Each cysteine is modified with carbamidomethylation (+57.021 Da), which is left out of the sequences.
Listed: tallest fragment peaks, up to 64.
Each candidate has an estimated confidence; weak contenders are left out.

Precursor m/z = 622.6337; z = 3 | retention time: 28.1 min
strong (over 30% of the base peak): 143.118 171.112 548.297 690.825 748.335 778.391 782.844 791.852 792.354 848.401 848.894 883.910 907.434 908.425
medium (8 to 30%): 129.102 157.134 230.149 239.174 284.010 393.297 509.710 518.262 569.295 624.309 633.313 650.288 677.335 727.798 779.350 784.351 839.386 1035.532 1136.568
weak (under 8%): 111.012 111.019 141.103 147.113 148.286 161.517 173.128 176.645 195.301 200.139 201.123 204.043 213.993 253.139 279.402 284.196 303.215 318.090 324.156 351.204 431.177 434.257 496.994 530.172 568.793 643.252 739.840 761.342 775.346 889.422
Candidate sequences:
1. VALSDDETKETENMRK - 99%
PTMs: none; Molecular formula: C75H128N22O31S; Calculated monoisotopic mass: 1864.8837 Da; Error: -2.3 ppm; From protein: DNA polymerase delta subunit 3 (POLD3, Q15054); Residues: 304-319; Species: Homo sapiens; Precursor neutral mass: 1864.879 Da
Peak identities:
mz,ion
792.35,y13^2+i
791.85,y13^2
143.12,a2
907.43,y7
171.11,b2
848.40,y14^2
778.39,y6
690.83,y11^2
782.84,y13-H2O^2
748.34,y12^2
548.30,y4
883.91,y15^2
129.10,y1-H2O
839.39,y14-H2O^2
624.31,y10-H2O^2
633.31,y10^2
1136.57,y9
230.15,internal TK
1035.53,y8
677.34,y5
518.26,y8^2
568.79,y9^2
889.42,y7-H2O
431.18,internal LSDD
173.13,internal LS-CO
434.26,y3
201.12,internal LS
147.11,y1
303.22,y2
284.20,b3

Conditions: The origin of the sample is Homo sapiens. The digesting enzyme was trypsin. How were the ions fragmented? By HCD.